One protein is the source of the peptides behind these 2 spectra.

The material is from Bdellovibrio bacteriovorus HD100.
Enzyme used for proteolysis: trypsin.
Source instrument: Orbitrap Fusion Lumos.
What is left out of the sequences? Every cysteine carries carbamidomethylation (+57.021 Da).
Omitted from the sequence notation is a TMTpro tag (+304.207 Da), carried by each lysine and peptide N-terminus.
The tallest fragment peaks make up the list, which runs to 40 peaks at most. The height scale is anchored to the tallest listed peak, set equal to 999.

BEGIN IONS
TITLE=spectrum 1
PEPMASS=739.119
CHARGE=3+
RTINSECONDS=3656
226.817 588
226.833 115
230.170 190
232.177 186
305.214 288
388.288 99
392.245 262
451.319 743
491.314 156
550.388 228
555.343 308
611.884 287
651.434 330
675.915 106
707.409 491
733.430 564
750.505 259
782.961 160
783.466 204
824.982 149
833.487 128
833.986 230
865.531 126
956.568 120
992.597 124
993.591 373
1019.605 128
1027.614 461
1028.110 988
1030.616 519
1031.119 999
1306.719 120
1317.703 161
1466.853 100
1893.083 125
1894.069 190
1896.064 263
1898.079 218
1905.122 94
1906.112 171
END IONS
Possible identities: {"SVGKEIGADVTVK": "99%"}
Peak identities: 451.319 -> y1, 550.388 -> y2, 651.434 -> y3, 750.505 -> y4, 865.531 -> y5, 993.591 -> y7, 392.245 -> b1, 491.314 -> b2, 555.343 -> b5 2+, 611.884 -> b6 2+, 675.915 -> b8 2+, 733.430 -> b9 2+, 782.961 -> b10 2+, 833.487 -> b11 2+, 824.982 -> b11-NH3 2+, 305.214 -> tag ion, 783.466 -> b10 2+ M+1, 833.986 -> b11 2+ M+1

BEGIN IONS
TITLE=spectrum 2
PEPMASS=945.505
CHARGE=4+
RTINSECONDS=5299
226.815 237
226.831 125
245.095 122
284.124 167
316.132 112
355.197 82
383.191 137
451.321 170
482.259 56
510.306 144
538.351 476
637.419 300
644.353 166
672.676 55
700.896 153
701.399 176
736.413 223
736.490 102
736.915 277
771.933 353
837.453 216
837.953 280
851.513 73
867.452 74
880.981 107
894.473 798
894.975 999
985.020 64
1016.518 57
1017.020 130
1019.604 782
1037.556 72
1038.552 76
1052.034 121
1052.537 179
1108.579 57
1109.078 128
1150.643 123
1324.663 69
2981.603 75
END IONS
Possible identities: {"TFAQDVALHIAAMNPM[+15.9949]AISSEQIPADVVSK": "99%"}
Peak identities: 451.321 -> y1, 538.351 -> y2, 637.419 -> y3, 736.490 -> y4, 851.513 -> y5, 1019.604 -> y7, 510.306 -> y7 2+, 867.452 -> b5, 1037.556 -> b7, 1150.643 -> b8, 644.353 -> b9 2+, 700.896 -> b10 2+, 736.413 -> b11 2+, 771.933 -> b12 2+, 837.453 -> b13 2+, 894.473 -> b14 2+, 1016.518 -> b16 2+, 1052.034 -> b17 2+, 1108.579 -> b18 2+, 245.095 -> PM[+15.9949] internal, 284.124 -> PAD internal, 316.132 -> PM[+15.9949]A internal, 383.191 -> PADV internal, 482.259 -> PADVV internal, 701.399 -> b10 2+ M+1, 736.915 -> b11 2+ M+1, 837.953 -> b13 2+ M+1, 894.975 -> b14 2+ M+1, 1017.020 -> b16 2+ M+1, 1038.552 -> b7 M+1, 1052.537 -> b17 2+ M+1, 1109.078 -> b18 2+ M+1

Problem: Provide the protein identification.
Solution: Elongation factor Ts (tsf, P61331).

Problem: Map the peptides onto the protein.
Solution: TFAQDVALHIAAMNPMAISSEQIPADVVSK (183-212), SVGKEIGADVTVK (267-279).

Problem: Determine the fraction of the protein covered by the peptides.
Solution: 43 of 308 amino acid residues (14%).